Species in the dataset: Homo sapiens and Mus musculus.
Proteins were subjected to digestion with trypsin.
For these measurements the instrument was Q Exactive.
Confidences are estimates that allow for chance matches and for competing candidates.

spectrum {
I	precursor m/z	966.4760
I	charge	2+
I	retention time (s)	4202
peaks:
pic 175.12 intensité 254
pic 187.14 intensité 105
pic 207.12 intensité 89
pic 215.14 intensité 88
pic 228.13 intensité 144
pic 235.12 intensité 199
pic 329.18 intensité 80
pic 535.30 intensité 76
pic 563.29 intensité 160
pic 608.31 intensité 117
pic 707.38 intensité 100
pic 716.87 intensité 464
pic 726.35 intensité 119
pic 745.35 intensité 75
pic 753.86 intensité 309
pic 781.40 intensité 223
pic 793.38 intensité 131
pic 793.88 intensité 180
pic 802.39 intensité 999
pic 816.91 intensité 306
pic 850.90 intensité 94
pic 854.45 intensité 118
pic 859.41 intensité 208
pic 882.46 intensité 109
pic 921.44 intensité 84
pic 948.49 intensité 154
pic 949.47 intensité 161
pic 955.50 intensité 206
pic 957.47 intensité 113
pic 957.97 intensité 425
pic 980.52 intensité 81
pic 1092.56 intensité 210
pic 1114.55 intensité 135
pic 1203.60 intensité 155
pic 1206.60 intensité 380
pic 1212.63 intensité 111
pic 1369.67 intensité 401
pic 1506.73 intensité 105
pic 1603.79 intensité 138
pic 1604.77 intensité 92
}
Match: TLNPHYNHTFVYNGVR [99%]
Formula: C88H126N26O24; Precursor error: -3.3 ppm; Bonds covered: 11 of 15; Species: Homo sapiens; Measured neutral mass: 1930.937 Da
Peak annotations: y1 175.12, a2 187.14, internal PH-CO 207.12, b2 215.14, internal LN 228.13, internal PH 235.12, b3 329.18, a5 535.30, b5 563.29, y5 608.31, y6 707.38, b6 726.35, y12-NH3++ 745.35, y12++ 753.86, y13-H2O++ 793.38, y13-NH3++ 793.88, y13++ 802.39, y14-NH3++ 850.90, y7 854.45, y14++ 859.41, y8 955.50, precursor-H2O++ 957.47, precursor-NH3++ 957.97, y9 1092.56, y10 1206.60, y11 1369.67, y12 1506.73, y13 1603.79